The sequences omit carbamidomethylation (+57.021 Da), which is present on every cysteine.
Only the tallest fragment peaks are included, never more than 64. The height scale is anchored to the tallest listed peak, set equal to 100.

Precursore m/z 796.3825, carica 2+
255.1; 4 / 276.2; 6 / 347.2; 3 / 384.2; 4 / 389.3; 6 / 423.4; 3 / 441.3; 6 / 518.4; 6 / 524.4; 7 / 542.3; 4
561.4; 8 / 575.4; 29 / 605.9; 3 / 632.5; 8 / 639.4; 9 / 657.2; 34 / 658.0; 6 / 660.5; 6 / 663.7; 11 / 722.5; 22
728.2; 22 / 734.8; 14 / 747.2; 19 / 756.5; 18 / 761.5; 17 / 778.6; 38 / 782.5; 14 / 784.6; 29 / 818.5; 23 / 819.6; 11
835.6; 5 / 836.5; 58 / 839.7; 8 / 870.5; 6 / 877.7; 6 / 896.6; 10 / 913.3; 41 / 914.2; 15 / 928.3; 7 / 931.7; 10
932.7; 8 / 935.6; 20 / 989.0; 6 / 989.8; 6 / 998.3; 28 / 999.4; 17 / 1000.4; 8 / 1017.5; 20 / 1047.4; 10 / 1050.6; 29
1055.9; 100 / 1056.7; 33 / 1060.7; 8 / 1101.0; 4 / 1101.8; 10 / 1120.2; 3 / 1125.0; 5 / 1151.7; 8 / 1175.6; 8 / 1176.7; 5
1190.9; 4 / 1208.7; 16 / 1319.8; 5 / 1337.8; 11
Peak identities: y2 276.2; y3 389.3; y4 518.4; y5 575.4; y6 722.5; y7 836.5; y8 935.6; y9 1050.6; y10 1151.7; y11 1208.7; y12 1337.8; b2 255.1; b3 384.2; b4 441.3; b5 542.3; b6 657.2; b7 756.5; b8 870.5; b9 1017.5; y7-H2O 818.5; y12-H2O 1319.8; y12-H2O++ 660.5; b4-H2O 423.4; b5-H2O 524.4; b6-H2O 639.4; a11 1175.6; y7-H2O isotope 819.6
Match: (+26)-IDEGTDVNFGELTR
Conf.: 85%
Also possible: none close
Modifications: an acetaldehyde adduct on the N-terminus; Calculated mass: 1590.7526 Da; Bonds covered: 11 of 13; Species: Staphylococcus aureus; Measured neutral mass: 1590.750 Da

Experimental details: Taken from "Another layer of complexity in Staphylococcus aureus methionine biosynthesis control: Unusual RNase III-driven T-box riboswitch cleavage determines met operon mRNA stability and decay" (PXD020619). Sampled organism(s): Staphylococcus aureus subsp. aureus str. Newman. Sample details: strain: Newman; material: cells; medium: chemically defined medium without methionine; treatment: methionine addition after methionine deprivation; dose: 10 mM methionine. Protease for the digest: trypsin. Fragment m/z values are accurate only to about 0.5.